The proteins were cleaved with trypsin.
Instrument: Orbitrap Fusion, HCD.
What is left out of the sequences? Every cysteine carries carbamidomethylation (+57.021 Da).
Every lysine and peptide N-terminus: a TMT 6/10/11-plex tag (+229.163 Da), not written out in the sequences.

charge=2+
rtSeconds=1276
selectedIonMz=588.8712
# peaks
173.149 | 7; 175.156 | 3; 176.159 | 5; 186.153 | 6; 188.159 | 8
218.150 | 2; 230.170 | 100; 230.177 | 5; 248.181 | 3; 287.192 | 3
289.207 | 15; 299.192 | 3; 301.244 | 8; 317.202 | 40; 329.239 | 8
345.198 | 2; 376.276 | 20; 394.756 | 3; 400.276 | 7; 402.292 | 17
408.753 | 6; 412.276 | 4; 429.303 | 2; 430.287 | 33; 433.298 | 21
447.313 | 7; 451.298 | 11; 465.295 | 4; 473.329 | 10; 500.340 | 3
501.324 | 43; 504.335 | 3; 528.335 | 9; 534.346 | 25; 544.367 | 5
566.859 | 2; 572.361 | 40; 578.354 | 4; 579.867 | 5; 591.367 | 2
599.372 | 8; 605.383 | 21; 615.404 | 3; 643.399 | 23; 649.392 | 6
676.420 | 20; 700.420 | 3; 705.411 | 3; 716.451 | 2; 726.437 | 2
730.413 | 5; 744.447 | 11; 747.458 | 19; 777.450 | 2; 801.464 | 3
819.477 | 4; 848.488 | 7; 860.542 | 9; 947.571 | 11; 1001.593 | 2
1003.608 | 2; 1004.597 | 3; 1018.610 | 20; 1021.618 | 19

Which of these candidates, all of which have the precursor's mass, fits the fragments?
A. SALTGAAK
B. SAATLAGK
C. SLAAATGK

C

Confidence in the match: confident
Fragment ions:
376.276: y1
433.298: y2
534.346: y3
605.383: y4
676.420: y5
747.458: y6
860.542: y7
317.202: b1
430.287: b2
501.324: b3
572.361: b4
643.399: b5
744.447: b6
801.464: b7
412.276: b2-H2O
726.437: b6-H2O
289.207: a1
402.292: a2
473.329: a3
544.367: a4
615.404: a5
716.451: a6
579.867: precursor-H2O 2+
230.170: whole tag